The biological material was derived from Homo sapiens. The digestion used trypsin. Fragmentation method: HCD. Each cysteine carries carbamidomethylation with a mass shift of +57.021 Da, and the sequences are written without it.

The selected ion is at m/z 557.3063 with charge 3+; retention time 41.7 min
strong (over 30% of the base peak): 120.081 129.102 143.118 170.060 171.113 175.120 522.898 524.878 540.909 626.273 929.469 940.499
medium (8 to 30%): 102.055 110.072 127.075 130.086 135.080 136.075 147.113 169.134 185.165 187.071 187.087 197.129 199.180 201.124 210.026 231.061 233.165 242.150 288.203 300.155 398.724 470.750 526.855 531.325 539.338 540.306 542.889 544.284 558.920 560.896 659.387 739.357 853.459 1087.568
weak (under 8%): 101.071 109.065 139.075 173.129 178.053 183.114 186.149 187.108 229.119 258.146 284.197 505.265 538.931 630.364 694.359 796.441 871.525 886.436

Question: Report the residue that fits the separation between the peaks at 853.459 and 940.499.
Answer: Gap: 87.040 | Match: serine (S) | Residue mass: 87.032

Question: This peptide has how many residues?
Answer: Length: 16 residues.

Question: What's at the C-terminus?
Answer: Arginine [R].

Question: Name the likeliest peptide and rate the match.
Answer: GLEGLIFSGHQSGVIR (0.99)

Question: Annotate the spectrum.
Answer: {"175.12": "y1", "288.20": "y2", "531.33": "y5", "659.39": "y6", "796.44": "y7", "398.72": "y7++", "853.46": "y8", "940.50": "y9", "470.75": "y9++", "1087.57": "y10", "544.28": "y10++", "171.11": "b2", "300.16": "b3", "143.12": "a2", "284.20": "int(GLI)", "101.07": "imm(Q)", "102.06": "imm(E)", "110.07": "imm(H)", "120.08": "imm(F)"}